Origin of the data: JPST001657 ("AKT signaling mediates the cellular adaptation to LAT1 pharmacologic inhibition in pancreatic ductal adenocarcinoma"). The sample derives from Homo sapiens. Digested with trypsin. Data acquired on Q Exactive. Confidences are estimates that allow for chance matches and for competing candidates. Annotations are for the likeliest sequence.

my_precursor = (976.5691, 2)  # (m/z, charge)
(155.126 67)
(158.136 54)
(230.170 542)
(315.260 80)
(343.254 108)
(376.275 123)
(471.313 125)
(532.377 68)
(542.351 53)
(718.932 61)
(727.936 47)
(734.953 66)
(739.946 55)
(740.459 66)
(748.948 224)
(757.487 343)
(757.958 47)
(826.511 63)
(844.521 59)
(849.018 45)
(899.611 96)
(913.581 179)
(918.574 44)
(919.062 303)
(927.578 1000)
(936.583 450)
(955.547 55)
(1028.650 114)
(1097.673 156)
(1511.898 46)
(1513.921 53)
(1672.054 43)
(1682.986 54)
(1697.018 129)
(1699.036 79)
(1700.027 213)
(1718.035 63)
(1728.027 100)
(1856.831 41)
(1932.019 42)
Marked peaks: y1 at 376.275, y2 at 532.377, y4 at 757.487, b1 at 343.254, b2 at 471.313, b3 at 542.351, b4 at 899.611, b5 at 1028.650, y4-17 at 740.459, y5-98 at 826.511, y6-98 at 955.547, y9-98 at 1511.898, b6-98 at 1097.673, b9-98(2+) at 739.946, a1 at 315.260, p-98(2+) at 927.578, whole tag at 230.170
ID: (tmt)-LQAK(tmt)ES(ph)PQRK(tmt)
Match probability: 99%
Mods: a TMT 6/10/11-plex tag on the N-terminus, a TMT 6/10/11-plex tag on K4, phosphorylation on S6 and a TMT 6/10/11-plex tag on K10
Elemental formula: C74[13C]12H150N20[15N]3O25P
Precursor mass error: +0.6 ppm
Intensity explained: 56%
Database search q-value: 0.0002
Protein: WD repeat-containing protein 43 (WDR43, Q15061)
Position in protein: 72-81
Taxon: Homo sapiens
Order taken from the database: P7-Q8